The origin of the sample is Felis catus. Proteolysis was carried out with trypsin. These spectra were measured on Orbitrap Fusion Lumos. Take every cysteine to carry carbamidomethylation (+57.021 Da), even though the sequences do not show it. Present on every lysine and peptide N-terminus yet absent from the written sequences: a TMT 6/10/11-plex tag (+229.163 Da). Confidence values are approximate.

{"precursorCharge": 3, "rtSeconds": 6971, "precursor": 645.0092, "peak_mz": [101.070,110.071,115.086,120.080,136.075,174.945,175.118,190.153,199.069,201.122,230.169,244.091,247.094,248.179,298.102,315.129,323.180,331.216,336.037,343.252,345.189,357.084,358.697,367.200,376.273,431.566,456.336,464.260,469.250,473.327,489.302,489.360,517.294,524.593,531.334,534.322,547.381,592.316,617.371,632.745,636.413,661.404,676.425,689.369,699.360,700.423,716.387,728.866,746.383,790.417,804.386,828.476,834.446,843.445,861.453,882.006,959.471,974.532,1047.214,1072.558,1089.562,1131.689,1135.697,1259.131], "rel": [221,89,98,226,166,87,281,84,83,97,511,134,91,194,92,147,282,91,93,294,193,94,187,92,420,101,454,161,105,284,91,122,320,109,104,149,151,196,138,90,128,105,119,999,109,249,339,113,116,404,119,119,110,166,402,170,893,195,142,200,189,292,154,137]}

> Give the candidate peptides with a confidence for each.
TWQAQDLATPQAFAR, 99%

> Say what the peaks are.
175.118 is y1; 464.260 is y4; 592.316 is y5; 689.369 is y6; 345.189 is y6++; 790.417 is y7; 861.453 is y8; 974.532 is y9; 1089.562 is y10; 331.216 is b1; 517.294 is b2; 716.387 is b4; 959.471 is b6; 1072.558 is b7; 843.445 is y8-H2O; 699.360 is b4-NH3; 489.302 is a2; 244.091 is int. QD; 315.129 is int. AQD; 101.070 is immonium Q; 120.080 is immonium F; 230.169 is tag ion

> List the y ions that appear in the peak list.
y1, y4, y5, y6, y7, y8, y9 and y10.